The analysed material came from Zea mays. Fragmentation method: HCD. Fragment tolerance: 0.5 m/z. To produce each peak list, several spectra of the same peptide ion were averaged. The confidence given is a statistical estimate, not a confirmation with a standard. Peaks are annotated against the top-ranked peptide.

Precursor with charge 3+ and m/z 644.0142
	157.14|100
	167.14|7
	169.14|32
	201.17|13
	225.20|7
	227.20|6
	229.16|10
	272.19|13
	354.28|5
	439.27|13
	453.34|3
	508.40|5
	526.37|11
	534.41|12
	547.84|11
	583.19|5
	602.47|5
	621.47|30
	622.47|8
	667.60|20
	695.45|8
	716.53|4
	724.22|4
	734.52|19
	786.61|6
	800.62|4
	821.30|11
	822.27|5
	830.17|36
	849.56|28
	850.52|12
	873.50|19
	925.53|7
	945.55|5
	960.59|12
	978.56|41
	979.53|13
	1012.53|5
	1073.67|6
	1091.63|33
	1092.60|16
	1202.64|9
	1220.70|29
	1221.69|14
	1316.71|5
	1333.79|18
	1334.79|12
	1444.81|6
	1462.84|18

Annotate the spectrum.
ion	m/z
a2	157.14
b2-18	167.14
b3	272.19
y4	534.41
y5	621.47
y5 isotope	622.47
y11^2+	667.60
y6-18	716.53
y6	734.52
y14^2+	830.17
y7	849.56
y7 isotope	850.52
y15^2+	873.50
y8-18	960.59
y8	978.56
y8 isotope	979.53
y9-18	1073.67
y9	1091.63
y9 isotope	1092.60
y10-18	1202.64
y10	1220.70
y10 isotope	1221.69
y11-17	1316.71
y11	1333.79
y11 isotope	1334.79
y12-18	1444.81
y12	1462.84

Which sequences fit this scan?
ALSPVELEIEDISHLHK
ID confidence: 99%

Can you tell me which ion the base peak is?
The signal at m/z 157.14 corresponds to a2, namely the first 2 residues (AL), charge 1+, minus CO.